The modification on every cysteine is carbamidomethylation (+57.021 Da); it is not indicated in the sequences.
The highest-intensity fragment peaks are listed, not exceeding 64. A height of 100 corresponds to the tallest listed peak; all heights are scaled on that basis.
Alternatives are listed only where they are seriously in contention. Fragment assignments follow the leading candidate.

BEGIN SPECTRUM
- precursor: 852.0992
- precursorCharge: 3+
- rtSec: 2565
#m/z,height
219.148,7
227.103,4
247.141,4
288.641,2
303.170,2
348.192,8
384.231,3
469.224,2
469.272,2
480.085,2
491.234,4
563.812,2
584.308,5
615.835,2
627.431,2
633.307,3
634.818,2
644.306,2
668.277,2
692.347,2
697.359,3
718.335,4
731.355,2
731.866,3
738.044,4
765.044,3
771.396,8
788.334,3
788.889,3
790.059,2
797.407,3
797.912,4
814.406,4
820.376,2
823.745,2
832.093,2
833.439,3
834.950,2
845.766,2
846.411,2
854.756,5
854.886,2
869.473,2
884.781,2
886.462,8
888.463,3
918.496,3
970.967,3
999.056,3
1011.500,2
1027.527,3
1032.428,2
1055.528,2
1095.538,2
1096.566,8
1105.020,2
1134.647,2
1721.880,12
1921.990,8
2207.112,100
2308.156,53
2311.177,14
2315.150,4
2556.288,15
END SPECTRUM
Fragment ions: 491.234 (y4), 1096.566 (y10), 584.308 (y11^2+ +A), 697.359 (y13^2+ +PE), 797.407 (y15^2+ +LS), 1721.880 (y17 +GA), 1921.990 (y19 +SL), 1055.528 (y21^2+ +GM), 2207.112 (y22 +P), 2308.156 (y23 +T), 247.141 (b2 +FV), 348.192 (b3 +T), 633.307 (b6 +PGM), 731.866 (y14-18^2+), 788.889 (y15-17^2+), 1095.538 (y22-17^2+), 219.148 (a2), 227.103 (internal PE), 797.912 (y15^2+ isotope)
Candidate peptides:
#1 FVTPGMSLGALSPEAHGALNIAMNR [90%]
Modified residues: none
Elemental formula: C111H180N32O33S2
Theoretical neutral mass: 2553.2832 Da
Mass error: -2.9 ppm
Share of listed intensity explained: 62%
Bonds covered: 10 of 24
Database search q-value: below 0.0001
Protein: Glutamate synthase [NADPH] large chain (gltB, A0A0H3CDU5)
Location: 882-906
Organism: Caulobacter vibrioides
Residues the ladder does not order: F1-V2, G5-M6, S7-L8, G9-A10, L11-S12, P13-E14, H16-I21, A22-R25

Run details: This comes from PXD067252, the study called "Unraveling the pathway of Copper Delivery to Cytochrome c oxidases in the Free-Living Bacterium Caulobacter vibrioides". Sampled organism(s): Caulobacter vibrioides NA1000. Sample conditions: strain: NA1000; material: whole cells. The proteins underwent trypsin digestion. Recorded on timsTOF Pro.